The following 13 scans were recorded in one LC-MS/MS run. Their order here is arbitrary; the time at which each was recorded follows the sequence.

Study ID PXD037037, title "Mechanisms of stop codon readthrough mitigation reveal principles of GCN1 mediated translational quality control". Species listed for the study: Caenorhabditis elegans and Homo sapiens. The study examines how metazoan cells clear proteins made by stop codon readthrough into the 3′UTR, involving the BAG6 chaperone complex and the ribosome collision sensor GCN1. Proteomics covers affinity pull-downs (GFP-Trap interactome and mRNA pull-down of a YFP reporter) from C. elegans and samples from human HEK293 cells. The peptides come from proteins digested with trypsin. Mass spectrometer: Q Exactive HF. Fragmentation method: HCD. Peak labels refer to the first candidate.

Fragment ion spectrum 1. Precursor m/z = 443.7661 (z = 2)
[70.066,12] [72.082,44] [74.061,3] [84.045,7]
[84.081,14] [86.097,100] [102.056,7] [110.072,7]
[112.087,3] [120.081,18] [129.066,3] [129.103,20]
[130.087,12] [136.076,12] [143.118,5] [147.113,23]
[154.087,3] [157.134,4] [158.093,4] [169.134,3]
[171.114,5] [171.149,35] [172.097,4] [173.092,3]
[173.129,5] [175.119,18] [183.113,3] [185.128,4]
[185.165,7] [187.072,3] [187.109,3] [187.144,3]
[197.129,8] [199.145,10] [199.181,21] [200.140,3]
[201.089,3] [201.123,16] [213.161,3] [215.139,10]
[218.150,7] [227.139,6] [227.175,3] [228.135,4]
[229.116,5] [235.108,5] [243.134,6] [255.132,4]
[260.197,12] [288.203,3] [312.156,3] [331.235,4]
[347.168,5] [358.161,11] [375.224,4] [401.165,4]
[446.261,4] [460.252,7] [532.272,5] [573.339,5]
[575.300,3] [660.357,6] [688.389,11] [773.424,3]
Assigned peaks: 147.113 is y1 +K, 218.150 is y2 +A, 331.235 is y3 +L, 446.261 is y4 +D, 575.300 is y5 +E, 688.389 is y6 +L, 199.145 is b2 +VV, 129.103 is y1-H2O, 130.087 is y1-NH3, 200.140 is y2-H2O, 201.123 is y2-NH3, 171.149 is a2, 157.134 is internal-LA-CO, 185.128 is internal-LA, 185.165 is internal-VL-CO, 213.161 is internal-VL, 215.139 is internal-LE-CO, 229.116 is internal-DL, 243.134 is internal-LE, 358.161 is internal-LED, 72.082 is immonium V, 84.045 is immonium E-H2O, 84.081 is immonium K-NH3, 86.097 is immonium L/I, 102.056 is immonium E
Likeliest peptide: VVLEDLAK
Reliability: 99%
Eluted at 77.5 min

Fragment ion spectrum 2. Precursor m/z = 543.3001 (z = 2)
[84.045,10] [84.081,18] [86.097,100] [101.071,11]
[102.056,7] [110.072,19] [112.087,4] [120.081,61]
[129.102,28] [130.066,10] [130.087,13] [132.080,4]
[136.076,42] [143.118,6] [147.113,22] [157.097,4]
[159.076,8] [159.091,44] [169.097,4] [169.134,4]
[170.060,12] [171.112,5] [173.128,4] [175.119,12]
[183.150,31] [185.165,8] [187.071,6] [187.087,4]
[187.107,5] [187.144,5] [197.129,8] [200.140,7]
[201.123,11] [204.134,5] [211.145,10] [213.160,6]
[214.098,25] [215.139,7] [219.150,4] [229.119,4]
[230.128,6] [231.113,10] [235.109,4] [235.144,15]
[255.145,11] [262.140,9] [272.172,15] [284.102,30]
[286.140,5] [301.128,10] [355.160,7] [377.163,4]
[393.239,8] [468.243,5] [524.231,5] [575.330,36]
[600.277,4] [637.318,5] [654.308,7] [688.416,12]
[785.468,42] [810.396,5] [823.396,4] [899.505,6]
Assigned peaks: 175.119 is y1 +R, 272.172 is y2 +P, 575.330 is y5 +GFV, 688.416 is y6 +I, 785.468 is y7 +P, 393.239 is y7++, 899.505 is y8 +N, 301.128 is b2 +WN, 255.145 is y2-NH3, 284.102 is b2-NH3, 143.118 is internal-IG-CO, 169.134 is internal-VP-CO, 171.112 is internal-IG, 183.150 is internal-PI-CO, 197.129 is internal-VP, 211.145 is internal-PI, 86.097 is immonium L/I, 112.087 is immonium R-NH3, 120.081 is immonium F, 159.091 is immonium W
Likeliest peptide: WNPIGFVPR
Reliability: 99%
Eluted at 128.4 min

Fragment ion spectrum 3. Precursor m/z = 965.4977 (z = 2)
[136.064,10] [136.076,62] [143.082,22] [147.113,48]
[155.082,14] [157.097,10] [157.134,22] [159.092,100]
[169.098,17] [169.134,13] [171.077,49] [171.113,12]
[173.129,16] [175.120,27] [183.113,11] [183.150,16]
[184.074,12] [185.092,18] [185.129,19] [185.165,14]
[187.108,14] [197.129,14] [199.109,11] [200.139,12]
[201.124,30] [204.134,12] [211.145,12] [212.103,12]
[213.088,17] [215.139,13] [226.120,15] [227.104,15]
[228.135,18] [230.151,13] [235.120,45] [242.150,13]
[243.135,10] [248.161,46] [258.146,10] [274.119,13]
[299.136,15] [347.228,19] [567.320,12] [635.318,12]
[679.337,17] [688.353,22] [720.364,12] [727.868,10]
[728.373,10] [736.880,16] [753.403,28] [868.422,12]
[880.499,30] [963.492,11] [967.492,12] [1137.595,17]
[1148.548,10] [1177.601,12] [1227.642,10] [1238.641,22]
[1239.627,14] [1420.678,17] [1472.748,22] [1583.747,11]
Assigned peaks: 147.113 is y1 +K, 248.161 is y2 +T, 347.228 is y3 +V, 567.320 is y5 +GY, 753.403 is y6 +W, 868.422 is y7 +D, 967.492 is y8 +V, 1137.595 is y10 +GI, 1238.641 is y11 +T, 688.353 is y12++ +H, 1472.748 is y13 +P, 736.880 is y13++, 185.129 is b2 +AL, 963.492 is b9, 1177.601 is b11 +VD, 1583.747 is b14 +WGY, 230.151 is y2-H2O, 727.868 is y13-H2O++, 728.373 is y13-NH3++, 157.134 is a2, 157.097 is internal-SP-CO, 171.113 is internal-GI, 173.129 is internal-VT-CO, 183.113 is internal-VT-H2O, 185.092 is internal-SP, 201.124 is internal-VT, 235.120 is internal-PH, 274.119 is internal-WS, 136.076 is immonium Y, 159.092 is immonium W
Likeliest peptide: ALWSPHTGIVDWGYVTK
Reliability: 99%
Eluted at 139.4 min

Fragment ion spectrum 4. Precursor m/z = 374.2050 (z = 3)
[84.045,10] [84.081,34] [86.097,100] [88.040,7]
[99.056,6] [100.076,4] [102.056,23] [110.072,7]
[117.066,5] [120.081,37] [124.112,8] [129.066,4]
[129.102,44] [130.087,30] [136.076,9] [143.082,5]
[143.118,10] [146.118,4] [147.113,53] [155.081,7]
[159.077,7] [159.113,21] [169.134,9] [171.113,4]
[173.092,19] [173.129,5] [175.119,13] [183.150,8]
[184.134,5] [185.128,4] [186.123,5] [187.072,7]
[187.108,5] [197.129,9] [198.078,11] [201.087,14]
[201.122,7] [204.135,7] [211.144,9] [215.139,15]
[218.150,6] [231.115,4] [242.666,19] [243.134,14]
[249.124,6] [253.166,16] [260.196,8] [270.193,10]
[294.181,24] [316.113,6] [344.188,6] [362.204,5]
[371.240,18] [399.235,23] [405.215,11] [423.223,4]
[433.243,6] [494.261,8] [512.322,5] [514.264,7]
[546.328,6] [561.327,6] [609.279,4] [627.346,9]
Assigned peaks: 147.113 is y1 +K, 294.181 is y2 +F, 423.223 is y3 +E, 494.261 is y4 +A, 270.193 is b2 +IR, 399.235 is b3 +E, 512.322 is b4 +L, 627.346 is b5 +D, 129.102 is y1-H2O, 130.087 is y1-NH3, 405.215 is y3-H2O, 253.166 is b2-NH3, 371.240 is a3, 159.077 is internal-DA-CO, 173.092 is internal-AE-CO, 187.072 is internal-DA, 201.087 is internal-AE, 215.139 is internal-EL-CO, 243.134 is internal-EL, 316.113 is internal-DAE, 514.264 is internal-RELD, 84.045 is immonium E-H2O, 84.081 is immonium K-NH3, 86.097 is immonium L/I, 88.040 is immonium D, 102.056 is immonium E, 120.081 is immonium F
Likeliest peptide: IRELDAEFK
Reliability: 99%
Eluted at 58.2 min

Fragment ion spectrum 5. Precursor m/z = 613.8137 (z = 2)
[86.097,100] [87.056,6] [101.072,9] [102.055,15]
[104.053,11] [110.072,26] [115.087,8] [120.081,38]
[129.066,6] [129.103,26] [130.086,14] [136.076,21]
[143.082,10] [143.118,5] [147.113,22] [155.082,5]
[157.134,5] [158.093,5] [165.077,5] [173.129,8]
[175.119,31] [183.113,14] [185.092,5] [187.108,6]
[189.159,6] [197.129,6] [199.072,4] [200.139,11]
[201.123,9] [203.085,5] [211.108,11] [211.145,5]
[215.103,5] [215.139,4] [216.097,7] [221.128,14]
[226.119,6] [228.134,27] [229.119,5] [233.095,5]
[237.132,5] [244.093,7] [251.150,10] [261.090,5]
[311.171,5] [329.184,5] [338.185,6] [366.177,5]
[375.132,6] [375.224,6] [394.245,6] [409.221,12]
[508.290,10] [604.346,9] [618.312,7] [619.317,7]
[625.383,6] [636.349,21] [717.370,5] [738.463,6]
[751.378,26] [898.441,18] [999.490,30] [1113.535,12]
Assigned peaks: 175.119 is y1 +R, 338.185 is y2 +Y, 409.221 is y3 +A, 508.290 is y4 +V, 636.349 is y5 +Q, 751.378 is y6 +D, 898.441 is y7 +F, 999.490 is y8 +T, 1113.535 is y9 +N, 228.134 is b2 +IN, 329.184 is b3 +T, 158.093 is y1-NH3, 619.317 is y5-NH3, 211.108 is b2-NH3, 311.171 is b3-H2O, 200.139 is a2, 216.097 is internal-NT, 244.093 is internal-DQ, 86.097 is immonium L/I, 87.056 is immonium N, 101.072 is immonium Q, 120.081 is immonium F, 136.076 is immonium Y
Likeliest peptide: INTFDQVAYR
Reliability: 99%
Eluted at 76.3 min

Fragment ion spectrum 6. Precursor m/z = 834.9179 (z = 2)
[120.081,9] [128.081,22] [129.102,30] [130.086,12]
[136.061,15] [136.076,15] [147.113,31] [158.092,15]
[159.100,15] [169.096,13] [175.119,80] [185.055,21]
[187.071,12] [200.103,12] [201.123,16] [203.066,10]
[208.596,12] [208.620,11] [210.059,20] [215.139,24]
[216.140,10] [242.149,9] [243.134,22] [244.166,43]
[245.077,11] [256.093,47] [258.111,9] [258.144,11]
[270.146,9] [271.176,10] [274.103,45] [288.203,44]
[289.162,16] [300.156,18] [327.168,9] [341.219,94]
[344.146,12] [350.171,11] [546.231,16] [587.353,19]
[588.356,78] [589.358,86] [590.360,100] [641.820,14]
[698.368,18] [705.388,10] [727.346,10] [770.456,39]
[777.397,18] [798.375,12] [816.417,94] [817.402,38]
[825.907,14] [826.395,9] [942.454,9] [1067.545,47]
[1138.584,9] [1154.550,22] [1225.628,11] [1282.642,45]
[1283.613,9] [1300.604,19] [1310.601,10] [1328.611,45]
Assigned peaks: 147.113 is y1 +K, 244.166 is y2 +P, 341.219 is y3 +P, 1067.545 is y10, 1138.584 is y11 +A, 1225.628 is y12 +S, 1282.642 is y13 +G, 641.820 is y13++, 698.368 is y14++ +L, 777.397 is y16++ +SA, 203.066 is b2 +DS, 274.103 is b3 +A, 942.454 is b10, 1154.550 is b12 +PD, 1328.611 is b14 +SS, 129.102 is y1-H2O, 130.086 is y1-NH3, 185.055 is b2-H2O, 256.093 is b3-H2O, 1310.601 is b14-H2O, 825.907 is precursor-H2O++, 826.395 is precursor-NH3++, 242.149 is internal-ALG, 258.144 is internal-LGS
Likeliest peptide: DSALGSAPSRPDSSPPK
Reliability: 99%
Eluted at 42.7 min

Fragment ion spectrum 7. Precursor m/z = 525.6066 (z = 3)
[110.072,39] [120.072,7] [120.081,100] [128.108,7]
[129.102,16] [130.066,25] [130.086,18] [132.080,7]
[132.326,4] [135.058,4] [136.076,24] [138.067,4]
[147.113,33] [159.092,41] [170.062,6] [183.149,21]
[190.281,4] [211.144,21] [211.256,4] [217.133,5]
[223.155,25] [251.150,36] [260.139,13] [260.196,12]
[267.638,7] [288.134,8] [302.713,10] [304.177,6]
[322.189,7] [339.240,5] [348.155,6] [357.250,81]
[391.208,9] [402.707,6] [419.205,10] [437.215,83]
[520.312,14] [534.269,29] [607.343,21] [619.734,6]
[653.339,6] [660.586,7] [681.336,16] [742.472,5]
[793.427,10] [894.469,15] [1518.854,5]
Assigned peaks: 147.113 is y1 +K, 260.196 is y2 +L, 357.250 is y3 +P, 520.312 is y4 +Y, 607.343 is y5 +S, 304.177 is y5++, 793.427 is y6 +W, 894.469 is y7 +T, 251.150 is b2 +HL, 322.189 is b3 +A, 437.215 is b4 +D, 534.269 is b5 +P, 267.638 is b5++, 681.336 is b6 +F, 129.102 is y1-H2O, 130.086 is y1-NH3, 339.240 is y3-H2O, 419.205 is b4-H2O, 223.155 is a2, 653.339 is a6, 183.149 is internal-PL-CO, 211.144 is internal-PL, 260.139 is internal-TW-CO, 288.134 is internal-TW, 348.155 is internal-SYP, 110.072 is immonium H, 120.081 is immonium F, 136.076 is immonium Y, 159.092 is immonium W
Likeliest peptide: HLADPFTWSYPLK
Reliability: 99%
Eluted at 139.3 min

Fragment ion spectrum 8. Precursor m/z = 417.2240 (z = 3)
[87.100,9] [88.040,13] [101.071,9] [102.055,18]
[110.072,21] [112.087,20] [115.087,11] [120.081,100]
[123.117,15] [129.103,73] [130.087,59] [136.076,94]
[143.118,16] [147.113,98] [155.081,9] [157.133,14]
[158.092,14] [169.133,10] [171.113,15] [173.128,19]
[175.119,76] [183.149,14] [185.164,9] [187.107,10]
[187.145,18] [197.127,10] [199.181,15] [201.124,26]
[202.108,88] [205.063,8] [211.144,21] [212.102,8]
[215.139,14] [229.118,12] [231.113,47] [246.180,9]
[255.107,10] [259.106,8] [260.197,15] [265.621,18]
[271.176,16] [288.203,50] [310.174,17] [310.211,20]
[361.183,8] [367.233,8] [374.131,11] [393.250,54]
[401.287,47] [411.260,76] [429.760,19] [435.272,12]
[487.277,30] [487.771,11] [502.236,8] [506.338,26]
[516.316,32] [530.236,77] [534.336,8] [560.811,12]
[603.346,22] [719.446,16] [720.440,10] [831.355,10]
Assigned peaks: 175.119 is y1 +R, 288.203 is y2 +L, 401.287 is y3 +L, 516.316 is y4 +D, 603.346 is y5 +S, 429.760 is y7++ +RV, 487.277 is y8++ +D, 560.811 is y9++ +F, 158.092 is y1-NH3, 271.176 is y2-NH3, 259.106 is b2-H2O, 374.131 is b3-H2O, 530.236 is b4-H2O, 265.621 is b4-H2O++, 831.355 is b7-H2O, 102.055 is a1, 88.040 is immonium D, 112.087 is immonium R-NH3, 120.081 is immonium F
Likeliest peptide: EFDRVSDLLR
Reliability: 99%
Eluted at 97.9 min

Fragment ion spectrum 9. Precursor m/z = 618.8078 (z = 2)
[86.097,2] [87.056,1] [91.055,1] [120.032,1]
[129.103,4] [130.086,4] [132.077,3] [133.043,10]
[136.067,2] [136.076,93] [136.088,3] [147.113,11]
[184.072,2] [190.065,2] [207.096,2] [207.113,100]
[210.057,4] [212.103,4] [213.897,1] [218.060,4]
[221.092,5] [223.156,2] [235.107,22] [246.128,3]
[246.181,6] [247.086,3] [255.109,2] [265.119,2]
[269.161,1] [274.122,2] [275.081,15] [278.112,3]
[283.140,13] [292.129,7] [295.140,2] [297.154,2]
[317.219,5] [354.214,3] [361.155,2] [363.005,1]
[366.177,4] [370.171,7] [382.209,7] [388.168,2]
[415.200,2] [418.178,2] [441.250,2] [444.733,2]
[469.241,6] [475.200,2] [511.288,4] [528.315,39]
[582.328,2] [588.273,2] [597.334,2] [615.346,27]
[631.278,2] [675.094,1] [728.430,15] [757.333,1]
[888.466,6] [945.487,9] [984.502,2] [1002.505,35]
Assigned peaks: 147.113 is y1 +K, 246.181 is y2 +V, 317.219 is y3 +A, 528.315 is y5 +PN, 615.346 is y6 +S, 728.430 is y7 +L, 888.466 is y8 +C(+57.02), 444.733 is y8++, 945.487 is y9 +G, 1002.505 is y10 +G, 235.107 is b2 +AY, 292.129 is b3 +G, 129.103 is y1-H2O, 130.086 is y1-NH3, 511.288 is y5-NH3, 597.334 is y6-H2O, 984.502 is y10-H2O, 274.122 is b3-H2O, 207.113 is a2, 190.065 is internal-GC(+57.02)-CO, 212.103 is internal-PN, 218.060 is internal-GC(+57.02), 221.092 is internal-YG, 275.081 is internal-GGC(+57.02), 278.112 is internal-YGG, 283.140 is internal-PNA, 361.155 is internal-C(+57.02)LS, 370.171 is internal-SPNA, 382.209 is internal-PNAV, 388.168 is internal-GGC(+57.02)L, 418.178 is internal-GC(+57.02)LS, 86.097 is immonium L/I, 87.056 is immonium N, 133.043 is immonium C(cam), 136.076 is immonium Y
Likeliest peptide: AYGGC(+57.02)LSPNAVK
Reliability: 99%
Eluted at 57.2 min

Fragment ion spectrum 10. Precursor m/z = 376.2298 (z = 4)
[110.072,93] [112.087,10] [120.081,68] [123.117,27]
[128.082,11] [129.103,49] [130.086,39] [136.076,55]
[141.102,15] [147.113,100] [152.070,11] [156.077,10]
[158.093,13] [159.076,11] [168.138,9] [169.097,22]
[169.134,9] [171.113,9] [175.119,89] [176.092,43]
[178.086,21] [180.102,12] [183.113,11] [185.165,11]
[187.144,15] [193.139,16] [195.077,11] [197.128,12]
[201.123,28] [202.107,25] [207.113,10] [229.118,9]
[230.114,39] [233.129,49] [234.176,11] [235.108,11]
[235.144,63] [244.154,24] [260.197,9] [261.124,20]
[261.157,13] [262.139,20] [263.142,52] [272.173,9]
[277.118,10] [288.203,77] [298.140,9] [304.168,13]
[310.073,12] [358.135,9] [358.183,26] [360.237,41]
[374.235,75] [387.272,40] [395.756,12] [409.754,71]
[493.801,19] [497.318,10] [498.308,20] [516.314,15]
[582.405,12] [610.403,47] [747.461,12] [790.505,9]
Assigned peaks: 175.119 is y1 +R, 288.203 is y2 +L, 387.272 is y3 +V, 516.314 is y4 +E, 497.318 is b4, 610.403 is b5 +L, 747.461 is b6 +H, 374.235 is b6++, 409.754 is b7++ +A, 493.801 is b9++ +PA, 158.093 is y1-NH3, 498.308 is y4-H2O, 582.405 is a5, 298.140 is internal-PAE, 110.072 is immonium H, 112.087 is immonium R-NH3
Likeliest peptide: RLINLHAPAEVLR
Reliability: 99%
Eluted at 90.0 min

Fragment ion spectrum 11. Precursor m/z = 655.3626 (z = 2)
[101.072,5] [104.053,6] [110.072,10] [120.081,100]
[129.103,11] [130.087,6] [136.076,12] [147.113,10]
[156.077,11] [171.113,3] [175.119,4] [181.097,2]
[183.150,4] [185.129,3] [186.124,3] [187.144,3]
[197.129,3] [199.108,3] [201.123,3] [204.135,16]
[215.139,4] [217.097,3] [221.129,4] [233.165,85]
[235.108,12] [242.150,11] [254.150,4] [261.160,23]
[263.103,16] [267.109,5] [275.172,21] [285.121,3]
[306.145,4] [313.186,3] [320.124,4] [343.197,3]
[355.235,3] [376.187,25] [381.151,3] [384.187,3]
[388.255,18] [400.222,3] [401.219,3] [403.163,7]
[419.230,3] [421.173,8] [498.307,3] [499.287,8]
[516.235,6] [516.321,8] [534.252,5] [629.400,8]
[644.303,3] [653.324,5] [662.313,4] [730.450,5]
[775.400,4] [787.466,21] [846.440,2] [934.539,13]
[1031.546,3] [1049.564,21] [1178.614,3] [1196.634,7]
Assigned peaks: 147.113 is y1 +K, 204.135 is y2 +G, 275.172 is y3 +A, 388.255 is y4 +L, 629.400 is y6 +LQ, 730.450 is y7 +T, 787.466 is y8 +G, 934.539 is y9 +F, 1049.564 is y10 +D, 1196.634 is y11 +F, 261.160 is b2 +IF, 376.187 is b3 +D, 129.103 is y1-H2O, 130.087 is y1-NH3, 186.124 is y2-H2O, 499.287 is y5-NH3, 1031.546 is y10-H2O, 1178.614 is y11-H2O, 233.165 is a2, 185.129 is internal-LA, 187.144 is internal-TL-CO, 197.129 is internal-TL-H2O, 215.139 is internal-TL, 235.108 is internal-FD-CO, 242.150 is internal-LQ, 263.103 is internal-FD, 306.145 is internal-FGT, 313.186 is internal-QLA, 320.124 is internal-DFG, 343.197 is internal-TLQ, 355.235 is internal-LQL, 400.222 is internal-GTLQ, 419.230 is internal-FGTL, 421.173 is internal-DFGT, 101.072 is immonium Q, 120.081 is immonium F
Likeliest peptide: IFDFGTLQLAGK
Reliability: 99%
Eluted at 141.3 min

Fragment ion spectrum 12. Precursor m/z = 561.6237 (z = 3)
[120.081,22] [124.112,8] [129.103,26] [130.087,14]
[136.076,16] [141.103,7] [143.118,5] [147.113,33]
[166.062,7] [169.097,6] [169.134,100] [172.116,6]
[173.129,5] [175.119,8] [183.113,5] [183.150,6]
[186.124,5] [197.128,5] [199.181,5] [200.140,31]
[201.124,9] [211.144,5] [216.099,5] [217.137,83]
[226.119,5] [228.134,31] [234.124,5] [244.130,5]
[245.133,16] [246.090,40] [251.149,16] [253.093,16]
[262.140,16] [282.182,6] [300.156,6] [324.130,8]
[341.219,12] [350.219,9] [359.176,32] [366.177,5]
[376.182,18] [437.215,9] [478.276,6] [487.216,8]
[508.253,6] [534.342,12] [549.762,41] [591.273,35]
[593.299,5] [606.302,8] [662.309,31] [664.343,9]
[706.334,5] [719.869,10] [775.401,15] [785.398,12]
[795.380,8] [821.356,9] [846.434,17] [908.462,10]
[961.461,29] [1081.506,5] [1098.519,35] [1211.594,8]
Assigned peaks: 147.113 is y1 +K, 262.140 is y2 +D, 376.182 is y3 +N, 591.273 is y5 +SQ, 662.309 is y6 +A, 775.401 is y7 +L, 846.434 is y8 +A, 961.461 is y9 +D, 1098.519 is y10 +H, 549.762 is y10++, 1211.594 is y11 +I, 606.302 is y11++, 719.869 is y13++ +NL, 785.398 is y14++ +M, 245.133 is b2 +IM, 359.176 is b3 +N, 908.462 is b8, 129.103 is y1-H2O, 130.087 is y1-NH3, 244.130 is y2-H2O, 487.216 is y4-NH3, 1081.506 is y10-NH3, 217.137 is a2, 200.140 is internal-NL-CO, 216.099 is internal-SQ, 228.134 is internal-NL, 246.090 is internal-MN, 251.149 is internal-IH, 253.093 is internal-HD, 300.156 is internal-DAL, 324.130 is internal-HDA, 341.219 is internal-NLI, 366.177 is internal-IHD, 437.215 is internal-IHDA, 478.276 is internal-NLIH
Likeliest peptide: IMNLIHDALASQNDK
Reliability: 99%
Eluted at 106.2 min

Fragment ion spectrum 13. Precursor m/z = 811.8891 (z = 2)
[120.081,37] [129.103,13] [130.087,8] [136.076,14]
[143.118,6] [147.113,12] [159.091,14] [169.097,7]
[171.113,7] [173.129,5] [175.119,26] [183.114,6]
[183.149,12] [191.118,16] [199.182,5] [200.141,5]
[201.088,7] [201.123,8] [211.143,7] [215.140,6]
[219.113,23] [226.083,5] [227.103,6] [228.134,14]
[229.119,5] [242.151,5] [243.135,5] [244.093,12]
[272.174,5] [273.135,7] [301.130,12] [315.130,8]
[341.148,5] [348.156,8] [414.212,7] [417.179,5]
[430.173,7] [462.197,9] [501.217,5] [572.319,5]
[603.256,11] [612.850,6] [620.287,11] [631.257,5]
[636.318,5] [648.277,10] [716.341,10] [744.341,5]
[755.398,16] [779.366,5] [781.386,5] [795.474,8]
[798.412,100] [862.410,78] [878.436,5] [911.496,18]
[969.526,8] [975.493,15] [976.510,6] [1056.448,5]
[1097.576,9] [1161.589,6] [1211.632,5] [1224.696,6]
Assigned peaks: 175.119 is y1 +R, 636.318 is y5, 862.410 is y7 +PE, 975.493 is y8 +I, 219.113 is b2 +FA, 348.156 is b3 +E, 462.197 is b4 +N, 648.277 is b5 +W, 572.319 is y5-CH4SO, 798.412 is y7-CH4SO, 911.496 is y8-CH4SO, 1097.576 is y9-CH4SO, 631.257 is b5-NH3, 744.341 is b6-NH3, 191.118 is a2, 620.287 is a5, 315.130 is internal-AEN, 341.148 is internal-PEN, 414.212 is internal-NWI, 430.173 is internal-ENW, 120.081 is immonium F, 159.091 is immonium W
Likeliest peptide: FAENWIPENM(+15.99)LSR
Reliability: 99%
Eluted at 117.8 min